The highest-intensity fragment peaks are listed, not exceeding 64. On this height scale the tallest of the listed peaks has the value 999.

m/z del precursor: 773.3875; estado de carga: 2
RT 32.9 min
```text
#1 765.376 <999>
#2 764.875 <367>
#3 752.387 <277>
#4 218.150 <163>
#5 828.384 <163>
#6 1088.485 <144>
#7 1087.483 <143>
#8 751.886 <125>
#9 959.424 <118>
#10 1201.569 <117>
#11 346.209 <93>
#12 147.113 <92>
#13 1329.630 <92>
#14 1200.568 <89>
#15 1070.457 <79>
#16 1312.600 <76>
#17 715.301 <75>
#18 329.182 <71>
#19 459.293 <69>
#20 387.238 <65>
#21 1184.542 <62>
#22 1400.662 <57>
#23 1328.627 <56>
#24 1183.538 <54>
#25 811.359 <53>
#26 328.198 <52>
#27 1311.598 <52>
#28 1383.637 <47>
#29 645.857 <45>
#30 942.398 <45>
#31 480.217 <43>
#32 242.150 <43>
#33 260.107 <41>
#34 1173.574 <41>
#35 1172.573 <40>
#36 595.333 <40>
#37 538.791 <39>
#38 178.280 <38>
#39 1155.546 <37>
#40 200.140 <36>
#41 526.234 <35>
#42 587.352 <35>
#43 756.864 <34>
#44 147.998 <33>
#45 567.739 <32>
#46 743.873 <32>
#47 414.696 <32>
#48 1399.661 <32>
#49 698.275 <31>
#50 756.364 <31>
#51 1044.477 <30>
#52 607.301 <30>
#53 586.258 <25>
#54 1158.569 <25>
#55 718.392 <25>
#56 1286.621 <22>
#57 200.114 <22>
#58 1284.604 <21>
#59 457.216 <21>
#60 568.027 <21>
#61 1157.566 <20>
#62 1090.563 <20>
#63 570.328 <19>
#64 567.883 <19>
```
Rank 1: (+43.01)-RQEEELMQLQAK
Estimated confidence: favoured, 80%
Marked peaks:
* 147.113 = y1
* 218.150 = y2
* 346.209 = y3
* 459.293 = y4
* 587.352 = y5
* 718.392 = y6
* 200.114 = b1
* 457.216 = b3
* 586.258 = b4
* 715.301 = b5
* 828.384 = b6
* 414.696 = b6 2+
* 959.424 = b7
* 480.217 = b7 2+
* 1087.483 = b8
* 1200.568 = b9
* 1328.627 = b10
* 1399.661 = b11
* 200.140 = y2-H2O
* 328.198 = y3-H2O
* 329.182 = y3-NH3
* 570.328 = y5-NH3
* 1201.569 = y10-NH3
* 1329.630 = y11-NH3
* 698.275 = b5-NH3
* 811.359 = b6-NH3
* 942.398 = b7-NH3
* 1070.457 = b8-NH3
* 1183.538 = b9-NH3
* 1311.598 = b10-NH3
* 1172.573 = a9
* 764.875 = prec-NH3 2+
* 242.150 = QL internal
* 260.107 = MQ internal
* 1088.485 = b8 isotope
* 1173.574 = a9 isotope
* 1184.542 = b9-NH3 isotope
* 1312.600 = b10-NH3 isotope

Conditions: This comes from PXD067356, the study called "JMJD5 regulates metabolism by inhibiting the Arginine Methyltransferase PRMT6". Organisms in this study: Homo sapiens and Mus musculus. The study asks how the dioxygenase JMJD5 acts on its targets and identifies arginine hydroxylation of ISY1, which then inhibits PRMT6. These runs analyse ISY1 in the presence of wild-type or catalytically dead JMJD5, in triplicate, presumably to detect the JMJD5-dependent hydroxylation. Experimental condition: genotype: JMJD5 catalytically dead mutant. The protein sample was treated with trypsin for digestion. Fragmentation: HCD; instrument: Orbitrap Fusion Lumos.